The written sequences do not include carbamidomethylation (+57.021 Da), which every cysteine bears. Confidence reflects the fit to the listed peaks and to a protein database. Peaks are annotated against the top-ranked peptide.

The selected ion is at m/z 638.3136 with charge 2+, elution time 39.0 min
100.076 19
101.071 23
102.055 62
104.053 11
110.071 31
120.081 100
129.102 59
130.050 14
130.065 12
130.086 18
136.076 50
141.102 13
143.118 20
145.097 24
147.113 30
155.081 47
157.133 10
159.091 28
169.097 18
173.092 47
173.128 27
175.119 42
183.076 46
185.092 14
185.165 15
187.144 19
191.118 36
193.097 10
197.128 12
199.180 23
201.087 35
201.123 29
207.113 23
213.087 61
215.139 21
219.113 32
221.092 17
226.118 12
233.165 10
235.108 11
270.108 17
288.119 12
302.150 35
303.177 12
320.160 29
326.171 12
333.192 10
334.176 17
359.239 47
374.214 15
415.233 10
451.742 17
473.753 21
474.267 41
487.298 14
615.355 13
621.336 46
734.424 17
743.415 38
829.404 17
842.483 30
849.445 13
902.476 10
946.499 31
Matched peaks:
mz,ion
175.119,y1
359.239,y3
474.267,y4
621.336,y5
734.424,y6
849.445,y7
946.499,y8
473.753,y8²⁺
201.087,b2
183.076,b2-H2O
102.055,a1
173.092,a2
326.171,internal PDI
120.081,F immonium
Call: EAEPDIFN[Deamidated]AIR (0.99)
Modifications: deamidation on N8
Formula: C56H86N14O20
Monoisotopic mass: 1274.6143 Da
Precursor mass error: -1.3 ppm
Matched intensity: 34%
Protein match: Phosphoenolpyruvate carboxykinase (ATP) (pckA, B6EGP7)
Organism: Aliivibrio salmonicida
Precursor neutral mass: 1274.613 Da
Residues the ladder does not order: E1-A2, A9-I10

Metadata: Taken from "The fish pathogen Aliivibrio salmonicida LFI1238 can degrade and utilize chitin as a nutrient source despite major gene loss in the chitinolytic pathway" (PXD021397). The sample was prepared from Aliivibrio salmonicida LFI1238. Conditions of this sample: strain: LFI1238; medium: minimal medium with 1% beta-chitin as sole carbon source; time: mid-exponential phase. Proteolysis was carried out with trypsin. Spectra were acquired by HCD fragmentation; the instrument was Q Exactive.